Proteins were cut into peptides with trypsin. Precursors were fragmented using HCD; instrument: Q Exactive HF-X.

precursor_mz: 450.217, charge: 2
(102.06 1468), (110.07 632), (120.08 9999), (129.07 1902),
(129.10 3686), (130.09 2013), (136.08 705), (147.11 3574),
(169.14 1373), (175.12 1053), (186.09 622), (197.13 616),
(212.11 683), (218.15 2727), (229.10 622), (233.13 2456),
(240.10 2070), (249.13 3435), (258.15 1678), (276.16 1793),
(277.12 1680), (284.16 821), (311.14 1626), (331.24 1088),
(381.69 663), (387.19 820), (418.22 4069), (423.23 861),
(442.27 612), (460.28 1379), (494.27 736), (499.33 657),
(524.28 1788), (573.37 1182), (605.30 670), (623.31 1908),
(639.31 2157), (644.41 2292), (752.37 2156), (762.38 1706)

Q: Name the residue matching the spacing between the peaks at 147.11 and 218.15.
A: Subtraction gives 71.04, which matches the residue mass of alanine (A) (71.04).

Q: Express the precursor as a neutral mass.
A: By the relation M = (m/z − 1.00728) × 2, M is 898.419 Da.

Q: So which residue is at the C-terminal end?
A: K (lysine).

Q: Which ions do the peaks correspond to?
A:
y1 +K 147.11
y2 +A 218.15
y4 +FE 494.27
y5 +E 623.31
b2 +FE 277.12
y1-H2O 129.10
y1-NH3 130.09
y5-H2O 605.30
a2 249.13
immonium E 102.06
immonium F 120.08

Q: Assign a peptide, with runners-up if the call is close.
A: FEEFEAK
Conf.: highly likely
Runners-up: none

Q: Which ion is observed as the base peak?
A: The peak at m/z 120.08 belongs to immonium F, i.e. the immonium ion of phenylalanine.

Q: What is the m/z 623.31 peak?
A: m/z 623.31 is y5: the last 5 residues (EFEAK), charge 1+.

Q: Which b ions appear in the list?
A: b2.

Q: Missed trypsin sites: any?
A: None.